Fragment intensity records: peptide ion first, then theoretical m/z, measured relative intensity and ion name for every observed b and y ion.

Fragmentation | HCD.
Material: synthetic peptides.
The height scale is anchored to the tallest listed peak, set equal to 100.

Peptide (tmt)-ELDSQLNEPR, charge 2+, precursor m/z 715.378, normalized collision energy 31
ion 175.12: 8 (y_1); ion 272.17: 100 (y_2)
ion 359.21: 18 (b_1); ion 401.21: 1 (y_3)
ion 472.30: 7 (b_2); ion 587.32: 51 (b_3)
ion 628.34: 1 (y_5); ion 674.36: 5 (b_4)
ion 756.40: 2 (y_6); ion 802.41: 17 (b_5)
ion 843.43: 54 (y_7); ion 915.50: 12 (b_6)
ion 958.46: 9 (y_8); ion 1029.54: 14 (b_7)
ion 1071.54: 16 (y_9); ion 1158.58: 74 (b_8)
ion 1255.64: 5 (b_9)

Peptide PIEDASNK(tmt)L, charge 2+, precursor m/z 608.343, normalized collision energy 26
ion 211.14: 30 (b_2); ion 340.19: 20 (b_3)
ion 455.21: 15 (b_4); ion 489.36: 14 (y_2)
ion 526.25: 10 (b_5); ion 542.80: 31 (b_8(2+))
ion 603.40: 15 (y_3); ion 690.43: 37 (y_4)
ion 761.47: 24 (y_5); ion 876.50: 44 (y_6)
ion 1005.54: 100 (y_7); ion 1118.63: 9 (y_8)

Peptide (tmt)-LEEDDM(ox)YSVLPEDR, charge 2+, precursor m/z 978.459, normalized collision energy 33
ion 175.12: 100 (y_1); ion 290.15: 55 (y_2)
ion 343.25: 45 (b_1); ion 472.30: 36 (b_2)
ion 516.24: 64 (y_4); ion 601.34: 18 (b_3)
ion 629.33: 18 (y_5); ion 716.37: 55 (b_4)
ion 728.39: 9 (y_6); ion 815.43: 18 (y_7)
ion 831.39: 82 (b_5); ion 1440.68: 9 (b_10)

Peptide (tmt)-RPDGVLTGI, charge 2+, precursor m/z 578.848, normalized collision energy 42
ion 132.10: 45 (y_1); ion 189.12: 68 (y_2)
ion 290.17: 23 (y_3); ion 328.19: 100 (b_4(2+))
ion 377.72: 83 (b_5(2+)); ion 386.27: 34 (b_1)
ion 434.27: 64 (b_6(2+)); ion 484.79: 17 (b_7(2+))
ion 513.30: 19 (b_8(2+)); ion 598.35: 32 (b_3)
ion 655.37: 21 (b_4); ion 754.44: 34 (b_5)
ion 867.52: 13 (b_6); ion 1025.59: 4 (b_8)

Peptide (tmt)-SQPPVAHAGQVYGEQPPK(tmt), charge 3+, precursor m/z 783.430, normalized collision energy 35
ion 237.17: 2 (y_2(2+)); ion 285.69: 5 (y_3(2+))
ion 317.20: 8 (b_1); ion 376.28: 51 (y_1)
ion 445.26: 40 (b_2); ion 473.33: 39 (y_2)
ion 473.77: 47 (b_7(2+)); ion 509.29: 26 (b_8(2+))
ion 537.80: 31 (b_9(2+)); ion 542.31: 6 (b_3)
ion 570.38: 100 (y_3); ion 601.83: 63 (b_10(2+))
ion 639.37: 2 (b_4); ion 651.36: 23 (b_11(2+))
ion 698.44: 7 (y_4); ion 732.89: 7 (b_12(2+))
ion 738.43: 29 (b_5); ion 761.40: 9 (b_13(2+))
ion 770.41: 2 (y_12(2+)); ion 809.47: 71 (b_6)
ion 825.93: 10 (b_14(2+)); ion 827.48: 3 (y_5)
ion 884.50: 22 (y_6); ion 889.95: 6 (b_15(2+))
ion 946.53: 11 (b_7); ion 952.52: 3 (y_16(2+))
ion 1017.57: 3 (b_8); ion 1047.57: 24 (y_7)
ion 1074.59: 3 (b_9); ion 1146.64: 6 (y_8)
ion 1202.65: 4 (b_10); ion 1274.69: 1 (y_9)
ion 1301.72: 2 (b_11); ion 1331.72: 5 (y_10)
ion 1402.75: 2 (y_11); ion 1778.90: 1 (b_15)

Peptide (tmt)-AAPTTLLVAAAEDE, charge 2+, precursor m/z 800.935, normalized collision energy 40
ion 148.06: 11 (y_1); ion 263.09: 14 (y_2)
ion 301.21: 11 (b_1); ion 372.24: 28 (b_2)
ion 570.34: 10 (b_4); ion 671.39: 77 (b_5)
ion 784.48: 100 (b_6); ion 897.56: 47 (b_7)
ion 996.63: 8 (b_8); ion 1067.67: 4 (b_9)
ion 1138.70: 2 (b_10)

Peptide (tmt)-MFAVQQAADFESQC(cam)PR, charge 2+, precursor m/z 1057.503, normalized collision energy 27
ion 175.12: 6 (y_1); ion 272.17: 23 (y_2)
ion 361.21: 63 (b_1); ion 432.20: 17 (y_3)
ion 508.28: 50 (b_2); ion 560.26: 7 (y_4)
ion 579.32: 75 (b_3); ion 647.29: 48 (y_5)
ion 678.38: 89 (b_4); ion 776.34: 11 (y_6)
ion 806.44: 49 (b_5); ion 877.40: 3 (y_15(2+))
ion 923.40: 100 (y_7); ion 934.50: 43 (b_6)
ion 1005.54: 37 (b_7); ion 1038.43: 26 (y_8)
ion 1076.58: 24 (b_8); ion 1109.47: 30 (y_9)
ion 1180.51: 35 (y_10); ion 1191.60: 55 (b_9)
ion 1308.56: 21 (y_11); ion 1338.67: 8 (b_10)
ion 1436.62: 31 (y_12); ion 1467.71: 16 (b_11)
ion 1535.69: 13 (y_13); ion 1554.75: 3 (b_12)
ion 1606.73: 12 (y_14); ion 1682.80: 3 (b_13)
ion 1753.80: 11 (y_15); ion 1842.84: 3 (b_14)

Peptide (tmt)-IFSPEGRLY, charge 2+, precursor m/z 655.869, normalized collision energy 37
ion 182.08: 9 (y_1); ion 295.17: 13 (y_2)
ion 343.25: 56 (b_1); ion 451.27: 4 (y_3)
ion 490.32: 39 (b_2); ion 508.29: 81 (y_4)
ion 508.79: 62 (b_7(2+)); ion 565.33: 7 (b_8(2+))
ion 577.35: 81 (b_3); ion 637.33: 3 (y_5)
ion 734.38: 29 (y_6); ion 803.45: 56 (b_5)
ion 821.42: 34 (y_7); ion 860.47: 18 (b_6)
ion 968.48: 100 (y_8)

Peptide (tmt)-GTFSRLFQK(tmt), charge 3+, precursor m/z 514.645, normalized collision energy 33
ion 252.67: 10 (y_2(2+)); ion 287.19: 10 (b_1)
ion 326.21: 20 (y_3(2+)); ion 376.28: 100 (y_1)
ion 382.75: 4 (y_4(2+)); ion 388.24: 18 (b_2)
ion 389.72: 80 (b_5(2+)); ion 446.27: 10 (b_6(2+))
ion 460.80: 5 (y_5(2+)); ion 504.33: 95 (y_2)
ion 519.80: 13 (b_7(2+)); ion 535.31: 49 (b_3)
ion 577.85: 15 (y_7(2+)); ion 583.83: 21 (b_8(2+))
ion 622.34: 13 (b_4); ion 628.37: 6 (y_8(2+))
ion 651.40: 55 (y_3); ion 764.49: 26 (y_4)

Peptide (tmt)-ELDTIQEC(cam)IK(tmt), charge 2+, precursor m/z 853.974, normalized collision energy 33
ion 359.21: 51 (b_1); ion 376.28: 63 (y_1)
ion 472.30: 21 (b_2); ion 489.36: 18 (y_2)
ion 587.32: 100 (b_3); ion 649.39: 39 (y_3)
ion 688.37: 40 (b_4); ion 778.43: 29 (y_4)
ion 801.46: 35 (b_5); ion 906.49: 40 (y_5)
ion 929.51: 31 (b_6); ion 1019.58: 19 (y_6)
ion 1058.56: 28 (b_7); ion 1120.62: 55 (y_7)
ion 1218.59: 21 (b_8); ion 1235.65: 19 (y_8)
ion 1331.67: 14 (b_9); ion 1348.73: 23 (y_9)